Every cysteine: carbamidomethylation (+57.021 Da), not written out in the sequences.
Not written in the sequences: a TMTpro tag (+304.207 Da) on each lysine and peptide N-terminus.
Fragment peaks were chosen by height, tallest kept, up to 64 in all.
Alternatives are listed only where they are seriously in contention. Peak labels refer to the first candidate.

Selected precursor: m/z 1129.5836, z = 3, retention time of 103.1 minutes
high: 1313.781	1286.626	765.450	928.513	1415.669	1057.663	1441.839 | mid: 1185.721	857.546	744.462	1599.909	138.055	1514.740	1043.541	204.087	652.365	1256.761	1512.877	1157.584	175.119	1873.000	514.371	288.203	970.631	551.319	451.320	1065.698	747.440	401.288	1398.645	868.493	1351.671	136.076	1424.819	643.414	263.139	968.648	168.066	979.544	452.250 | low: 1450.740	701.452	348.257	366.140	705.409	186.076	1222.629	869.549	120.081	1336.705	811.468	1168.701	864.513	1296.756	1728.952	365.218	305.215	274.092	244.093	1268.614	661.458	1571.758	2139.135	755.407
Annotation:
m/z 175.119: y1 +R
m/z 288.203: y2 +L
m/z 401.288: y3 +I
m/z 514.371: y4 +L
m/z 643.414: y5 +E
m/z 744.462: y6 +T
m/z 857.546: y7 +L
m/z 970.631: y8 +L
m/z 1057.663: y9 +S
m/z 1185.721: y10 +Q
m/z 1256.761: y11 +A
m/z 1313.781: y12 +G
m/z 1441.839: y13 +Q
m/z 1512.877: y14 +A
m/z 1599.909: y15 +S
m/z 1728.952: y16 +E
m/z 1873.000: y18 +GS
m/z 452.250: b1 +M(ox)
m/z 551.319: b2 +V
m/z 652.365: b3 +T
m/z 765.450: b4 +L
m/z 928.513: b5 +Y
m/z 1043.541: b6 +D
m/z 1157.584: b7 +N
m/z 1286.626: b8 +E
m/z 1415.669: b9 +E
m/z 1514.740: b10 +V
m/z 1571.758: b11 +G
m/z 1168.701: y10-NH3
m/z 1296.756: y12-NH3
m/z 1424.819: y13-NH3
m/z 701.452: b4-CH4SO
m/z 747.440: b4-H2O
m/z 864.513: b5-CH4SO
m/z 979.544: b6-CH4SO
m/z 1222.629: b8-CH4SO
m/z 1268.614: b8-H2O
m/z 1351.671: b9-CH4SO
m/z 1398.645: b9-NH3
m/z 1450.740: b10-CH4SO
m/z 244.093: internal-NE
m/z 136.076: imm(Y)
m/z 305.215: whole tag
Match: M(ox)VTLYDNEEVGSESAQGAQSLLTELILR
Conf.: confident
Molecular formula: C139[13C]7H241N35[15N]2O52S; Calculated monoisotopic mass: 3385.7248 Da; Mass error: +1.2 ppm; Share of listed intensity explained: 82%; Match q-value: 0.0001; From protein: Aspartyl aminopeptidase (Dnpep, A6JW17); Residues: 299-326; Species: Rattus norvegicus

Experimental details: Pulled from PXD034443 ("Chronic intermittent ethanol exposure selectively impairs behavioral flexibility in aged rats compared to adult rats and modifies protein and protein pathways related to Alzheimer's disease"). Organism(s): Rattus norvegicus. Sample conditions: material: hippocampus; time: aged (70 weeks old at start); tmt mix: ethanol gavage and water gavage rats; fraction: 3. Digestion was done with trypsin. Mass spectrometer used: Q Exactive HF.